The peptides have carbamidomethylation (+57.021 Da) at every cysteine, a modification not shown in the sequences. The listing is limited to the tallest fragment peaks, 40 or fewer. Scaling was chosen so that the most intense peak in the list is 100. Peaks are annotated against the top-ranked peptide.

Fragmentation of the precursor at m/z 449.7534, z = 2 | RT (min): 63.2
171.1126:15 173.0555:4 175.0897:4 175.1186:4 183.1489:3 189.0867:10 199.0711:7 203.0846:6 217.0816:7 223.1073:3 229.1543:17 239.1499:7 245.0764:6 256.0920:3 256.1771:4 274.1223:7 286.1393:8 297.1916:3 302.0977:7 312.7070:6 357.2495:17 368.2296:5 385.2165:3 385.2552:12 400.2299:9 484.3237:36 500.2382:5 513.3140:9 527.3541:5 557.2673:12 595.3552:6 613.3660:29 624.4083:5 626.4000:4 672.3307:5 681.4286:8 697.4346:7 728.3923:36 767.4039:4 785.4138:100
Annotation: {"y2+ +PL": 229.1543, "y3+ +R": 385.2552, "y4+ +V": 484.3237, "y5+ +E": 613.3660, "y6+ +D": 728.3923, "y7+ +G": 785.4138, "b2+ +LG": 171.1126, "b3+ +D": 286.1393, "b7+": 767.4039, "y3-NH3+": 368.2296, "y5-H2O+": 595.3552, "int(GD)": 173.0555, "int(DE-CO)": 217.0816, "int(DE)": 245.0764, "int(VR)": 256.1771, "int(GDE)": 302.0977, "int(EVR)": 385.2165}
Putative IDs:
#1 LGDEVRPL	secure, 99%
Modified residues: none
Molecular formula: C39H67N11O13
Error: +0.3 ppm
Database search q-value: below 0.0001
From protein: MOSC domain protein (SPO0531, Q5LW12)
Protein positions: 238-245
Neutral mass: 897.492 Da

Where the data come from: The study covers Alteromonas macleodii and Ruegeria pomeroyi DSS-3. Sample details: strain: DSS-3; material: cells; medium: acetate. Enzyme used for proteolysis: trypsin. Which instrument? Orbitrap Fusion.